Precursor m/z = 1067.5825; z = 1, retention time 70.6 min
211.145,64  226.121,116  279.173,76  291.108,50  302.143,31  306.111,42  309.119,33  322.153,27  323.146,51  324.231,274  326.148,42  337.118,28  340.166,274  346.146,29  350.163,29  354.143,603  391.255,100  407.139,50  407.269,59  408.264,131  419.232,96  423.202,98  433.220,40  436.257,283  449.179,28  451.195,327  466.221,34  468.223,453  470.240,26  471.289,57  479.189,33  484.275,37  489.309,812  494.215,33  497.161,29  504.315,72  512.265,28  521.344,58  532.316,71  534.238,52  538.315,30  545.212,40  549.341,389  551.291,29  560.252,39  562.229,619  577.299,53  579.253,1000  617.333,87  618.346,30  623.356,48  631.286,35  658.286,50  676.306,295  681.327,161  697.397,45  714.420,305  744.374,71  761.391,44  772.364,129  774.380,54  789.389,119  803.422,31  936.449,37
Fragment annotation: y2 +IF (279.173), y4 +PL (489.309), y6 +PQ (714.420), b3 +[Gln->pyro-Glu]-QQN (354.143), b4 +P (451.195), b5 +Q (579.253), b6 +P (676.306), b7 +L (789.389), y6-NH3 (697.397), b5-NH3 (562.229), b7-NH3 (772.364), a3 (326.148), a4 (423.202), a7 (761.391), int. PL (211.145), int. PQ (226.121), int. PLI (324.231), int. QNP (340.166), int. PQPL (436.257), int. QNPQ (468.223), int. PQPLI (549.341)
Best candidate: [Gln->pyro-Glu]-QQNPQPLIF [0.90]
PTMs: cyclisation to pyroglutamate on the N-terminus | Mass error: +28.5 ppm | Share of listed intensity explained: 75% | Backbone bonds with an ion: 5 of 8 | Protein match: AH receptor-interacting protein (AIP, O00170) | Precursor neutral mass: 1066.575 Da

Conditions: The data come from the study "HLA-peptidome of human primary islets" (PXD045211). The sample under study is from Homo sapiens. The sample: material: pancreatic islets; clinical group: non-diabetic donor; treatment: none (untreated); extract: HLA class I-bound peptides (W6/32 immunoprecipitation). Protease treatment was omitted before the peptides were measured. Spectra from timsTOF SCP.